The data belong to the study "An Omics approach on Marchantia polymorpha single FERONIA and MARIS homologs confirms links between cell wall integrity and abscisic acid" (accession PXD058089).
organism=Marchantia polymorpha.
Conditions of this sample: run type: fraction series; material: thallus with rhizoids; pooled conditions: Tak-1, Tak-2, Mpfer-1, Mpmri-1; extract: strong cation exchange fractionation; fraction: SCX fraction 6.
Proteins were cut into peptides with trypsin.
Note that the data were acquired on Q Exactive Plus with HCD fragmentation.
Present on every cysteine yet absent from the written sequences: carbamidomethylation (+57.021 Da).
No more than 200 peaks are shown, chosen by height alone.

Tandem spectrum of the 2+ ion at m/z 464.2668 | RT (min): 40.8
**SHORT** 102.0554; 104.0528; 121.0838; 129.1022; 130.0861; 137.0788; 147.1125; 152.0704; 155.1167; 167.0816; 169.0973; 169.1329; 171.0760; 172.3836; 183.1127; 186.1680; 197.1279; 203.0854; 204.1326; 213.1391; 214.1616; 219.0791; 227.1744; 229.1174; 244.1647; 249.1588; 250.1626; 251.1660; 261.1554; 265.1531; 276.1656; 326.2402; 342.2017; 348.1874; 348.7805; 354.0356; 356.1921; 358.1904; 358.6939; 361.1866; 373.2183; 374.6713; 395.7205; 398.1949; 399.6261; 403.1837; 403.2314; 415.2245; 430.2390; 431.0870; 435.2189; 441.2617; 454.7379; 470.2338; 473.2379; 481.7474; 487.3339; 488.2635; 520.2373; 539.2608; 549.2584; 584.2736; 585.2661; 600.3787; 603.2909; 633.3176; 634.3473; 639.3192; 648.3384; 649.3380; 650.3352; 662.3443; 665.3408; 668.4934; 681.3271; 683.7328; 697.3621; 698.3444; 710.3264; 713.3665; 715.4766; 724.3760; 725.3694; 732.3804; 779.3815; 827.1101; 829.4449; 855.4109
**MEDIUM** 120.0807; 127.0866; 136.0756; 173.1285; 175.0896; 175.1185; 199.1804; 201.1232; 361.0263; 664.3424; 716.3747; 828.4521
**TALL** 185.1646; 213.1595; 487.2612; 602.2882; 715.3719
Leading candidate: VLLDGGPTR
Confidence: 99%
Mods: none; Formula: C40H70N12O13; Calculated monoisotopic mass: 926.5185 Da; Explained intensity: 67%; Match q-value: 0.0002; Stretches of unproven order: none
Fragment matches:
  175.1185 y1
  276.1656 y2
  373.2183 y3
  430.2390 y4
  487.2612 y5
  602.2882 y6
  715.3719 y7
  358.1904 y7(2+)
  828.4521 y8
  213.1595 b2
  326.2402 b3
  356.1921 y3-NH3
  470.2338 y5-NH3
  584.2736 y6-H2O
  585.2661 y6-NH3
  697.3621 y7-H2O
  698.3444 y7-NH3
  185.1646 a2
  199.1804 LL-CO internal
  201.1232 LD-CO internal
  227.1744 LL internal
  229.1174 LD internal
  342.2017 LLD internal
  186.1680 a2 isotope
  214.1616 b2 isotope
  358.6939 y7(2+) isotope
  488.2635 y5 isotope
  603.2909 y6 isotope
  716.3747 y7 isotope